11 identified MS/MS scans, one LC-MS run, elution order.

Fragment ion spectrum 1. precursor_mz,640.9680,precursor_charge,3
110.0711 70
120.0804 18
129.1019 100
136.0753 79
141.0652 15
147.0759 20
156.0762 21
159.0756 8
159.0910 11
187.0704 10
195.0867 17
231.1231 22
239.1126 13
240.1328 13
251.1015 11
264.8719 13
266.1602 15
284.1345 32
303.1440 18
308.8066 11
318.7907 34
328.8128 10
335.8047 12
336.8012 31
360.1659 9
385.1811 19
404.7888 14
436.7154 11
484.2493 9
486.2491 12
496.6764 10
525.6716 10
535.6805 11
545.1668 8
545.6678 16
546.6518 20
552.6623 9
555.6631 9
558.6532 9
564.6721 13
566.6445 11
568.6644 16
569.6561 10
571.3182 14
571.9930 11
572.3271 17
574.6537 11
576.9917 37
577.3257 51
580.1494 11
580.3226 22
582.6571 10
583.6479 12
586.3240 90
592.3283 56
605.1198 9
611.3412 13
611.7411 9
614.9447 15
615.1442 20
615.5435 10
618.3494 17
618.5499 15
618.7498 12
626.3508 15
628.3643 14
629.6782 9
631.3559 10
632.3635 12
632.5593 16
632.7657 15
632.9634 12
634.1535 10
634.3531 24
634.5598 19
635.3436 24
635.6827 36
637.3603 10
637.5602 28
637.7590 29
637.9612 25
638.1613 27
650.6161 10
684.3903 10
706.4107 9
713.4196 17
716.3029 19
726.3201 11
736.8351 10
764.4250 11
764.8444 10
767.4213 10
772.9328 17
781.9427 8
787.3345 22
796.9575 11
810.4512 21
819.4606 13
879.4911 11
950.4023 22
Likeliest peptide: ADYEKHKVYACEVTHQ 99%
Calculated monoisotopic mass: 1919.8836 Da
Ions assigned: 136.0753 (Imm-Y); 110.0711 (Imm-H); 284.1345 (y2); 950.4023 (y8); 787.3345 (y7); 147.0759 (y1); 385.1811 (y3); 716.3029 (y6); 486.2491 (b8++); 726.3201 (b6-H2O); 436.7154 (b7++); 187.0704 (b2); 484.2493 (y4); 159.0756 (a2)

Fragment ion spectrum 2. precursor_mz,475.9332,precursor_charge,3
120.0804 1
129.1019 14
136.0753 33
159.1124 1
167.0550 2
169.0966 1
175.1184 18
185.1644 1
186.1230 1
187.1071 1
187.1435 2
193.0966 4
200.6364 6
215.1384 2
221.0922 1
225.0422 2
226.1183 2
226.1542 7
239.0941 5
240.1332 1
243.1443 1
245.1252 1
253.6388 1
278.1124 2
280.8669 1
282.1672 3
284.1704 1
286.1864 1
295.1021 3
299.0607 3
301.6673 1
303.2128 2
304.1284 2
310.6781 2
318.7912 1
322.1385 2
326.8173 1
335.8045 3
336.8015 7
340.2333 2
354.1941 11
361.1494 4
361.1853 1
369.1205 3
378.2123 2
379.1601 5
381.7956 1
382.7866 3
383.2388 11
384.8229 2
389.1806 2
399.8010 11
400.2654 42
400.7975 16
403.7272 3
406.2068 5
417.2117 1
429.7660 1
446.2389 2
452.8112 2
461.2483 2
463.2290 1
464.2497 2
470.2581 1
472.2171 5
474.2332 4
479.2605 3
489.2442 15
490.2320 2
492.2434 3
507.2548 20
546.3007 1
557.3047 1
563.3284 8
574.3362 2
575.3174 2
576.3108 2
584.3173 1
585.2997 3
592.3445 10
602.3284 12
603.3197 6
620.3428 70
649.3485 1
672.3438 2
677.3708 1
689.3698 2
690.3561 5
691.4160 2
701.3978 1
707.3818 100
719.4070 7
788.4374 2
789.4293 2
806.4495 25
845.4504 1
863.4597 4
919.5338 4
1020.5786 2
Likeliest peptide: KGGYTLVSGYPKR 99%
Calculated monoisotopic mass: 1424.7776 Da
Species: Homo sapiens
Ions assigned: 707.3818 (y6); 620.3428 (b6); 400.2654 (y3); 136.0753 (Imm-Y); 507.2548 (b5); 175.1184 (y1); 489.2442 (b5-H2O); 602.3284 (b6-H2O); 383.2388 (y3-NH3); 354.1941 (y6++); 592.3445 (a6); 563.3284 (y4); 226.1542 (int(PK)); 719.4070 (b7); 200.6364 (y3++); 690.3561 (y6-NH3); 406.2068 (b4); 379.1601 (int(GGYT)); 919.5338 (y8); 863.4597 (b9); 193.0966 (int(GY-CO)); 403.7272 (b8++); 282.1672 (y4++); 479.2605 (a5); 378.2123 (a4); 303.2128 (y2); 278.1124 (int(GGY)); 446.2389 (int(GYPK)); 689.3698 (y6-H2O); 187.1435 (int(TL-CO)); 691.4160 (a7); 1020.5786 (y9); 322.1385 (int(GYT)); 226.1183 (b3-NH3); 215.1384 (int(TL)); 304.1284 (int(GYT-H2O)); 490.2320 (b5-NH3); 389.1806 (b4-NH3); 286.1864 (y2-NH3); 187.1071 (int(VS)); 169.0966 (b2-NH3); 845.4504 (b9-H2O); 546.3007 (y4-NH3); 649.3485 (y12++); 243.1443 (b3); 159.1124 (int(VS-CO)); 701.3978 (b7-H2O); 221.0922 (int(GY)); 186.1230 (b2); 301.6673 (b6-H2O++); 245.1252 (b5-H2O++); 470.2581 (precursor-NH3+++)

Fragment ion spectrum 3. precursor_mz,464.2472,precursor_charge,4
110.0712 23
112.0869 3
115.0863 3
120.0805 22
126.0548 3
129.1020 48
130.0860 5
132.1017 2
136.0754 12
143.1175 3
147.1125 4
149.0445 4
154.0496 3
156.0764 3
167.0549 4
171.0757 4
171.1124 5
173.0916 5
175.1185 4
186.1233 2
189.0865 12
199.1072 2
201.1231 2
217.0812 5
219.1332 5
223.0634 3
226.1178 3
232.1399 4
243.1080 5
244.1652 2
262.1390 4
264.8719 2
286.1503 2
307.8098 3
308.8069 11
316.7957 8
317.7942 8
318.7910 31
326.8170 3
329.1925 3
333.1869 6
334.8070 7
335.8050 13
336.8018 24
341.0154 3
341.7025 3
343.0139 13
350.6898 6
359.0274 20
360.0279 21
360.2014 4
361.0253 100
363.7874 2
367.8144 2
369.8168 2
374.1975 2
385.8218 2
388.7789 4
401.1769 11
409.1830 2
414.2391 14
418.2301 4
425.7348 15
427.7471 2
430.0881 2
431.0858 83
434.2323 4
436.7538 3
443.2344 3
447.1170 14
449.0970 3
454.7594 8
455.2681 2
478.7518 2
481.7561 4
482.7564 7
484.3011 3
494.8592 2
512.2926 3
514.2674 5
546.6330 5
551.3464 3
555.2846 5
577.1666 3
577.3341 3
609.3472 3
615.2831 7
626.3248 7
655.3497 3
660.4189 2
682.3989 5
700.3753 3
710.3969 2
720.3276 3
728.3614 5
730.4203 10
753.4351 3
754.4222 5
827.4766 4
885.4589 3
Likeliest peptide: SEGARNIVAAMKAHGVDK 90%
Calculated monoisotopic mass: 1852.9578 Da
Species: Homo sapiens
Ions assigned: 129.1020 (y1-H2O); 110.0712 (Imm-H); 189.0865 (a2); 615.2831 (b6); 626.3248 (y6); 217.0812 (b2); 754.4222 (y7); 130.0860 (y1-NH3); 546.6330 (y16+++); 555.2846 (y5); 514.2674 (y10++); 728.3614 (b7); 262.1390 (y2); 147.1125 (y1); 434.2323 (y8-H2O++); 418.2301 (y4); 700.3753 (a7); 443.2344 (y8++); 885.4589 (y8); 112.0869 (Imm-R-NH3); 478.7518 (y9++)

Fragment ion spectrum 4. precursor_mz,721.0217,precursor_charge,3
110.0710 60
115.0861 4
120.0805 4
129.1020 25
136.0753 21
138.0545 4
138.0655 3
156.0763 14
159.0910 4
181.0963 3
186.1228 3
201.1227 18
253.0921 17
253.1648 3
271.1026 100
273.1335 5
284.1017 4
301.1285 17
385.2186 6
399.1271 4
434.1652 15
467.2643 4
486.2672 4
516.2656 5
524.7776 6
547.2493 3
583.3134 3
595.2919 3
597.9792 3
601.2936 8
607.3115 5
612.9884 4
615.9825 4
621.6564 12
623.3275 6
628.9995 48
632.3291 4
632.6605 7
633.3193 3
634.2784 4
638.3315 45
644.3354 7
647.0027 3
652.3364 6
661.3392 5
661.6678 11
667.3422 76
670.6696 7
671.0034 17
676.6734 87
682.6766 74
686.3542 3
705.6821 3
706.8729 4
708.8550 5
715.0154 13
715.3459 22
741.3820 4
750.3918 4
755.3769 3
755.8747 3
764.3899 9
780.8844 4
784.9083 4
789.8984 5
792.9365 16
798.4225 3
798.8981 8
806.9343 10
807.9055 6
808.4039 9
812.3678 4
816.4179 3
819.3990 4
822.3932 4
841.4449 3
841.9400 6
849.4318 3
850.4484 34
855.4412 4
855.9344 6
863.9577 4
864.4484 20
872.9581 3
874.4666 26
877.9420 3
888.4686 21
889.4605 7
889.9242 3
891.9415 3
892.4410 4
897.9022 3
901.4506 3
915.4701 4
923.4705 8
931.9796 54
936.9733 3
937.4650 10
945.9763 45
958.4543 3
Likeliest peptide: DIRSEYKRMYGKSLYHD 99%
Calculated monoisotopic mass: 2160.0422 Da
Species: Homo sapiens
Ions assigned: 271.1026 (y2); 682.6766 (y16+++); 110.0710 (Imm-H); 945.9763 (b15++); 715.3459 (precursor-NH3+++); 136.0753 (Imm-Y); 864.4484 (b14++); 201.1227 (a2); 253.0921 (y2-H2O); 434.1652 (y3); 715.0154 (precursor-H2O+++); 937.4650 (b15-NH3++); 764.3899 (b12++); 808.4039 (b13++ M+1); 798.8981 (b13-H2O++); 601.2936 (b5); 524.7776 (b8++); 807.9055 (b13++); 385.2186 (b3); 855.9344 (b14-NH3++); 516.2656 (b8-NH3++); 892.4410 (b7); 855.4412 (b14-H2O++); 819.3990 (y7); 780.8844 (y12++); 634.2784 (y5); 486.2672 (int(IRSE)); 755.8747 (b12-NH3++); 936.9733 (b15-H2O++); 958.4543 (y15-NH3++); 547.2493 (y4); 755.3769 (b12-H2O++)

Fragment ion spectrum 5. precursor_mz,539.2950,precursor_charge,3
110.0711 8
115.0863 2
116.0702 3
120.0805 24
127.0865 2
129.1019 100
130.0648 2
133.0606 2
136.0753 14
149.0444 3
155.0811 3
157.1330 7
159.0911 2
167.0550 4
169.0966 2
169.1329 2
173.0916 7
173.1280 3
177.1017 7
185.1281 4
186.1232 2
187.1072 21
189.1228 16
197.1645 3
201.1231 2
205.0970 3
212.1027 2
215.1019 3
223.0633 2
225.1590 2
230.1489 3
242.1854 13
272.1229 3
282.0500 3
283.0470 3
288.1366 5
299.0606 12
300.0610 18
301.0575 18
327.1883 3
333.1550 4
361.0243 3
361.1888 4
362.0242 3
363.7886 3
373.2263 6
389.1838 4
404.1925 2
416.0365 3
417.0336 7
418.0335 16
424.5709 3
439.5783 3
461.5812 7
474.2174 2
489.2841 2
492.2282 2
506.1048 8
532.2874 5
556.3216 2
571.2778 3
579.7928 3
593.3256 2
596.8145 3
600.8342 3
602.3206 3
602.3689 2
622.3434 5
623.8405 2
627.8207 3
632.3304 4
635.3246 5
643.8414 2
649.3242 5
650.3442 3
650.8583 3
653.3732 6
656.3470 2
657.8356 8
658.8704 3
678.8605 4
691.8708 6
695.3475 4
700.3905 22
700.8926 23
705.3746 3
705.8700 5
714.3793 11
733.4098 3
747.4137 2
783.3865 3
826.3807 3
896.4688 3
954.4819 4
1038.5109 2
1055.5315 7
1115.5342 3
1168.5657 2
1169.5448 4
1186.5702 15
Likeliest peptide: IKMTKMYKGFQALG 99%
Calculated monoisotopic mass: 1614.8626 Da
Species: Homo sapiens
Ions assigned: 120.0805 (Imm-F); 189.1228 (y2); 136.0753 (Imm-Y); 242.1854 (b2); 714.3793 (b12++); 373.2263 (b3); 705.8700 (b12-NH3++); 532.2874 (b9-H2O++); 678.8605 (b11++); 896.4688 (b7); 733.4098 (b6); 705.3746 (b12-H2O++); 602.3689 (b5); 225.1590 (b2-NH3)

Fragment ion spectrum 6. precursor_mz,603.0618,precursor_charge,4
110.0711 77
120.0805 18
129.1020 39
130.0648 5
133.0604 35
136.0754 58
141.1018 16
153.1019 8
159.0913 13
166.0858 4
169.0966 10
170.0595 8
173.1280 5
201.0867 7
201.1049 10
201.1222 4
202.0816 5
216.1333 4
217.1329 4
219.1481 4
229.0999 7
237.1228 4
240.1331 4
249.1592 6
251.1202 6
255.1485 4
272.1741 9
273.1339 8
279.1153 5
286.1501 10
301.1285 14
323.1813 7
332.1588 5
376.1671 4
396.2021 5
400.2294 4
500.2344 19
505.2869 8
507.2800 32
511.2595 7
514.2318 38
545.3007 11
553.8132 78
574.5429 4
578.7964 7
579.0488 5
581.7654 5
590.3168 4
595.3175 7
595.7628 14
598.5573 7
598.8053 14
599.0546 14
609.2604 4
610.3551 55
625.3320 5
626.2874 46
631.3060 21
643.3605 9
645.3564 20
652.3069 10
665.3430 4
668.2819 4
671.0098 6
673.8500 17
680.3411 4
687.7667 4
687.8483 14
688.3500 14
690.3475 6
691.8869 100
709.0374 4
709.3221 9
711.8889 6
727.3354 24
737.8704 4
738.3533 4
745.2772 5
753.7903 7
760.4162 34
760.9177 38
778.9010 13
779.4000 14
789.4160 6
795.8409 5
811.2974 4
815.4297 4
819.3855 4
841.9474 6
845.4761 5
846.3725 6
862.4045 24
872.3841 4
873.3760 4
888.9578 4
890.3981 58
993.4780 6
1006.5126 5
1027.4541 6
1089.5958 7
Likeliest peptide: REPQDTYHYLPFSLPHRRP 99%
Calculated monoisotopic mass: 2408.2138 Da
Species: Homo sapiens
Ions assigned: 691.8869 (y11++); 553.8132 (y9++); 110.0711 (Imm-H); 136.0754 (Imm-Y); 890.3981 (b7); 610.3551 (y10++); 626.2874 (b5); 760.9177 (y12++ M+1); 514.2318 (b8++); 760.4162 (y12++); 507.2800 (y12+++); 727.3354 (b6); 862.4045 (a7); 645.3564 (y5-NH3); 120.0805 (Imm-F); 595.7628 (b9++); 598.8053 (precursor-NH3++++); 301.1285 (int(YH)); 599.0546 (precursor-NH3++++ M+1); 545.3007 (y9-NH3++); 286.1501 (b2); 652.3069 (b10++); 709.3221 (b6-H2O); 272.1741 (y2); 505.2869 (y8++); 273.1339 (int(YH-CO)); 598.5573 (precursor-H2O++++); 511.2595 (b4); 595.3175 (y14+++); 1089.5958 (y9-NH3); 323.1813 (y5-NH3++); 841.9474 (y13++); 1027.4541 (b8); 332.1588 (int(PFS)); 173.1280 (int(SL-CO)); 845.4761 (y7-NH3); 609.2604 (b5-NH3); 873.3760 (b7-NH3); 201.1222 (int(SL)); 872.3841 (b7-H2O)

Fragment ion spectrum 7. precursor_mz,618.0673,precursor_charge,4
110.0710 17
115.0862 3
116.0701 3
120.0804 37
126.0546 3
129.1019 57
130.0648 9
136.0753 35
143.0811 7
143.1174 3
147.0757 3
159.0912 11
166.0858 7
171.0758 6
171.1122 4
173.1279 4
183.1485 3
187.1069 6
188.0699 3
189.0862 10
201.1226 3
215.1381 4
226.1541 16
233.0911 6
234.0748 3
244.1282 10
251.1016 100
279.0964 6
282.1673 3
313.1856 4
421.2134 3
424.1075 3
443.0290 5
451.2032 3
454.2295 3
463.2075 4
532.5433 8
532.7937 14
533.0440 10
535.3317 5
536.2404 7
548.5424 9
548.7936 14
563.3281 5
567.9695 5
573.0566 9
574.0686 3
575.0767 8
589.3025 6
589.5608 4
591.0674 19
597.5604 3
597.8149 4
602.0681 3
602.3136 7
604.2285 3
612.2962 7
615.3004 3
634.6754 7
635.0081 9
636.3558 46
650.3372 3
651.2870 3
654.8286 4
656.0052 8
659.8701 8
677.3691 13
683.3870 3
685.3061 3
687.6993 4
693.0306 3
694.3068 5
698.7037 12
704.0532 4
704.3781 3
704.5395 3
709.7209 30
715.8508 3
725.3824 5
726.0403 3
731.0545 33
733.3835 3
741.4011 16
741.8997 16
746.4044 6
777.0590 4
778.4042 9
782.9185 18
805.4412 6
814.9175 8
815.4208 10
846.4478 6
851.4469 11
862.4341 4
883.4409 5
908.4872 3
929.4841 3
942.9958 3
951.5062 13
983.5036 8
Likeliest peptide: DYPKSLHM[+15.9949]YANRLLDHRVPQ 99%
Calculated monoisotopic mass: 2468.2383 Da
Species: Homo sapiens
Ions assigned: 251.1016 (a2); 636.3558 (y5); 136.0753 (Imm-Y); 731.0545 (y18+++); 782.9185 (y13-CH4SO++); 110.0710 (Imm-H); 741.8997 (y12++ M+1); 741.4011 (y12++); 548.7936 (y18++++ M+1); 951.5062 (y16-CH4SO++); 698.7037 (y17+++); 851.4469 (y14-CH4SO++); 244.1282 (y2); 815.4208 (y13++ M+1); 548.5424 (y18++++); 814.9175 (y13++); 983.5036 (y16++); 656.0052 (y16+++); 659.8701 (y11++); 602.3136 (precursor-CH4SO++++ M+1); 589.3025 (y14+++); 279.0964 (b2); 846.4478 (y7-H2O); 563.3281 (int(PKSLH)); 883.4409 (y14++); 313.1856 (int(PKS)); 602.0681 (precursor-CH4SO++++); 421.2134 (b7++); 147.0757 (y1)

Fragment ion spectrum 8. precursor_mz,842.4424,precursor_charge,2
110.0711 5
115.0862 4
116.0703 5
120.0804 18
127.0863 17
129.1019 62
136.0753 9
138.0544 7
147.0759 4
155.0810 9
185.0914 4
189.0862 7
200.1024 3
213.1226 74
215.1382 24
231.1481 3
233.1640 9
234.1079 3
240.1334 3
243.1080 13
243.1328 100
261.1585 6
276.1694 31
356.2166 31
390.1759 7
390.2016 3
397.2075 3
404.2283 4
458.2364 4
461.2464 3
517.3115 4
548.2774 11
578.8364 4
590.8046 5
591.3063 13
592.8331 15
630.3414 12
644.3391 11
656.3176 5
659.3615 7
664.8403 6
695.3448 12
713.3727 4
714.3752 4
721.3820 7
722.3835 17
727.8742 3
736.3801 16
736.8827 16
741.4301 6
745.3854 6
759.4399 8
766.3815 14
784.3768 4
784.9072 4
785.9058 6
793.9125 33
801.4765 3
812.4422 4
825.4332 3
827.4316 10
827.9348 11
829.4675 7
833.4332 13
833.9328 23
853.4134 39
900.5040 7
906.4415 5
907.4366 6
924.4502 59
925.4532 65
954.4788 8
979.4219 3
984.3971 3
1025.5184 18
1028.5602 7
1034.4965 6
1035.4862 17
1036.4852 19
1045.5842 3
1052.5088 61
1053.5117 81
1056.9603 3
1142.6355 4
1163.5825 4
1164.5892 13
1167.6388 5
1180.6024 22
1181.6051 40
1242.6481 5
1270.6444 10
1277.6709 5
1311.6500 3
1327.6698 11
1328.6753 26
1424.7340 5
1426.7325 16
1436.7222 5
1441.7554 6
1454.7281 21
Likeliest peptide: GGQFLRAVAQRCPSPP 99%
Calculated monoisotopic mass: 1682.8675 Da
Species: Homo sapiens
Ions assigned: 213.1226 (y2); 1181.6051 (y11); 833.9328 (precursor-NH3++); 1454.7281 (b14-NH3); 1025.5184 (y10); 120.0804 (Imm-F); 736.8827 (b14++ M+1); 736.3801 (b14++); 592.8331 (b11++); 591.3063 (y11++); 243.1080 (b3); 1164.5892 (y11-NH3); 833.4332 (precursor-H2O++); 644.3391 (b12++); 1270.6444 (b12-NH3); 954.4788 (y9); 659.3615 (b6); 900.5040 (b9); 721.3820 (y13++); 1028.5602 (b10); 829.4675 (b8); 390.1759 (b4); 1441.7554 (y13); 1424.7340 (y13-NH3); 656.3176 (y6); 1277.6709 (y12-NH3); 116.0703 (y1); 1167.6388 (b11-NH3); 784.3768 (y7); 812.4422 (b8-NH3); 784.9072 (b15++); 713.3727 (b7-NH3); 397.2075 (y4); 727.8742 (b14-NH3++)
Further peaks fit a co-eluting peptide: LEIFKQASAFSRASQ (2+), giving 147.0759 (y1); 234.1079 (y2); 243.1328 (b2); 356.2166 (b3); 461.2464 (y4); 548.2774 (y5); 695.3448 (y6); 759.4399 (b6); 766.3815 (y7); 853.4134 (y8); 924.4502 (y9); 1052.5088 (y10); 1180.6024 (y11); 1327.6698 (y12)

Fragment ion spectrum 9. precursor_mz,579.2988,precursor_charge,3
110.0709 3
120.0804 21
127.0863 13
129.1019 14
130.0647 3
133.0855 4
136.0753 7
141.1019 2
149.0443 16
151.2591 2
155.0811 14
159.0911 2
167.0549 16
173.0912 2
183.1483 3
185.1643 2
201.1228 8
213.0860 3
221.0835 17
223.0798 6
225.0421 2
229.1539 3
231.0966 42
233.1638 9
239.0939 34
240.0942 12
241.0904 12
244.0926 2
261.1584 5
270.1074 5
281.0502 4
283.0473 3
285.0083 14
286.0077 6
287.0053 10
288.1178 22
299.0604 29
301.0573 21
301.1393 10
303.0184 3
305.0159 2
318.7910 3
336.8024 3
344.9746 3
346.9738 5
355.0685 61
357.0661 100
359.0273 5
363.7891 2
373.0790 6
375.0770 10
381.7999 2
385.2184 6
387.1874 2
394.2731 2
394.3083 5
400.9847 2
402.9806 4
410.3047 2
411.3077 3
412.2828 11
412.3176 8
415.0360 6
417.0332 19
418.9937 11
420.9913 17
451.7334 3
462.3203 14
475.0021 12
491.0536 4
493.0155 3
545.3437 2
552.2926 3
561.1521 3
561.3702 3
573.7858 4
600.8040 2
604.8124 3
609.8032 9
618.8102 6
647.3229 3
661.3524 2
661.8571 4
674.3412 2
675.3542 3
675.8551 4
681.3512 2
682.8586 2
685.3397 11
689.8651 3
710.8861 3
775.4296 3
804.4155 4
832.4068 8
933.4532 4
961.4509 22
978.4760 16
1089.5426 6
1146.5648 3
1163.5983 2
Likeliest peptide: DIRWNFEKFLVGPD 99%
Calculated monoisotopic mass: 1734.8730 Da
Ions assigned: 231.0966 (y2); 961.4509 (b7); 288.1178 (y3); 120.0804 (Imm-F); 685.3397 (b5); 609.8032 (b9-H2O++); 201.1228 (a2); 832.4068 (b6); 618.8102 (b9++); 1089.5426 (b8); 385.2184 (b3); 270.1074 (y3-H2O); 675.8551 (b10++ M+1); 933.4532 (a7); 804.4155 (a6); 675.3542 (b10++); 213.0860 (y2-H2O); 775.4296 (y7); 159.0911 (Imm-W); 387.1874 (y4)

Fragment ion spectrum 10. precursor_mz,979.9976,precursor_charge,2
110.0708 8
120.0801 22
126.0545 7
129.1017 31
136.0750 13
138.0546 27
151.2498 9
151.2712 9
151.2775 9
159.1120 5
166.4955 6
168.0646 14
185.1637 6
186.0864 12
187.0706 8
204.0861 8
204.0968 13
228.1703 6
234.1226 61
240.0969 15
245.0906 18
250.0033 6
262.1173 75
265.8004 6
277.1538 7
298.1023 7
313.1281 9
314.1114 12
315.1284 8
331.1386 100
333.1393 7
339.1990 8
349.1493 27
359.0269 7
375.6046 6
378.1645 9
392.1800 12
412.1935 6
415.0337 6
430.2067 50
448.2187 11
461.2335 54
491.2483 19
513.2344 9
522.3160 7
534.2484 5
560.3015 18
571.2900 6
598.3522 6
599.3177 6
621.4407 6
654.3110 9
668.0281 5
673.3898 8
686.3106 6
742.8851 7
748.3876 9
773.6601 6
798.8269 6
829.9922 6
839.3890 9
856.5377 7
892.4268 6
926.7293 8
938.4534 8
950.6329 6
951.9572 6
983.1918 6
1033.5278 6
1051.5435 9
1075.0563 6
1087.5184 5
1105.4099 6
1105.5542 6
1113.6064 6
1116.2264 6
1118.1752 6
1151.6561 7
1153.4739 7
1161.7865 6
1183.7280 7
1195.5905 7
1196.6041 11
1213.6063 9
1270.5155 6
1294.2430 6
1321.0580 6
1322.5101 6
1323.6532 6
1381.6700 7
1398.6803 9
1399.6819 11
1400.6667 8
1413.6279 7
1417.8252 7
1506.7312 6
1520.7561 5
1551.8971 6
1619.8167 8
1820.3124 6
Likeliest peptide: NFSVIGQYVDYLVKEQG 99%
Calculated monoisotopic mass: 1957.9785 Da
Species: Homo sapiens
Ions assigned: 331.1386 (b3-H2O); 262.1173 (b2); 234.1226 (a2); 461.2335 (y4); 430.2067 (b4-H2O); 349.1493 (b3); 120.0801 (Imm-F); 491.2483 (int(VDYL)); 560.3015 (y5); 245.0906 (b2-NH3); 136.0750 (Imm-Y); 204.0968 (y2); 392.1800 (int(DYL)); 186.0864 (y2-H2O); 1399.6819 (b12); 448.2187 (b4); 1398.6803 (y12); 1213.6063 (y10); 378.1645 (int(YVD)); 187.0706 (y2-NH3); 315.1284 (y3-H2O); 673.3898 (y6); 1381.6700 (b12-H2O); 1195.5905 (y10-H2O); 333.1393 (y3); 277.1538 (int(YL)); 228.1703 (int(VK)); 1323.6532 (y11-H2O)

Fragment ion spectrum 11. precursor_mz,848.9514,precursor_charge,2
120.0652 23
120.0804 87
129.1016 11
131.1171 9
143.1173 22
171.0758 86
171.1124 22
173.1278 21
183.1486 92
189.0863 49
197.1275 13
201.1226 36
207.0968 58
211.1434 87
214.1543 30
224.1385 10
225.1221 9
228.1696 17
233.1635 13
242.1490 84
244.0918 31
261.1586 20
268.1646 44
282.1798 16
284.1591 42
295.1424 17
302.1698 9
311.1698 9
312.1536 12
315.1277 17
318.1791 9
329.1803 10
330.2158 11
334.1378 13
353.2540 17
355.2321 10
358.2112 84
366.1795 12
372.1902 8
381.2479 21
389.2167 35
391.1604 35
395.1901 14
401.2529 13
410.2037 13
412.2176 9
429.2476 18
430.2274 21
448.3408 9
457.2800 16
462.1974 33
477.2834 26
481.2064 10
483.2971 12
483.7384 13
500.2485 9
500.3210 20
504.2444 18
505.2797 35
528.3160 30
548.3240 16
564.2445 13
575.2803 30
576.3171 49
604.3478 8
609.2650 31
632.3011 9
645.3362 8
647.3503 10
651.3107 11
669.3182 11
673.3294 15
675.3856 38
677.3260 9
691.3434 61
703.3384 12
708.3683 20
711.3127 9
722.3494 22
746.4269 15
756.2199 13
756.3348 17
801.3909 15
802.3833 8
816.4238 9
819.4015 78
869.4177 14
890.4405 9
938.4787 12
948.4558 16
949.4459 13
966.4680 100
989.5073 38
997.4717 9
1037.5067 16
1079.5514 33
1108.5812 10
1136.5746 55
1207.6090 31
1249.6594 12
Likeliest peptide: VAPLFFADQFLQLST 99%
Calculated monoisotopic mass: 1695.8872 Da
Species: Homo sapiens
Ions assigned: 120.0804 (Imm-F); 358.2112 (int(PLF)); 691.3434 (int(PLFFAD)); 207.0968 (y2); 1136.5746 (b10); 189.0863 (y2-H2O); 576.3171 (int(PLFFA)); 268.1646 (b3); 989.5073 (b9); 675.3856 (b6); 389.2167 (int(QFL)); 505.2797 (int(PLFF)); 391.1604 (int(DQF)); 462.1974 (int(FADQ)); 528.3160 (b5); 120.0652 (y1); 143.1173 (a2); 171.1124 (b2); 381.2479 (b4); 430.2274 (y4-H2O); 500.3210 (a5); 504.2444 (int(DQFL)); 429.2476 (int(APLF)); 353.2540 (a4); 315.1277 (int(ADQ)); 282.1798 (int(APL)); 746.4269 (b7); 334.1378 (int(FAD)); 1249.6594 (b11); 366.1795 (int(FFA)); 481.2064 (int(FFAD)); 355.2321 (int(LQL)); 1108.5812 (a10); 329.1803 (int(QLS)); 302.1698 (y3-H2O); 311.1698 (int(QLS-H2O))

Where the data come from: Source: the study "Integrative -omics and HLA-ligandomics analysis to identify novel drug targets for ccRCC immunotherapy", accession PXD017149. The sample was taken from Homo sapiens. The peptides were measured without protease digestion. Instrument and fragmentation method: LTQ Orbitrap, HCD.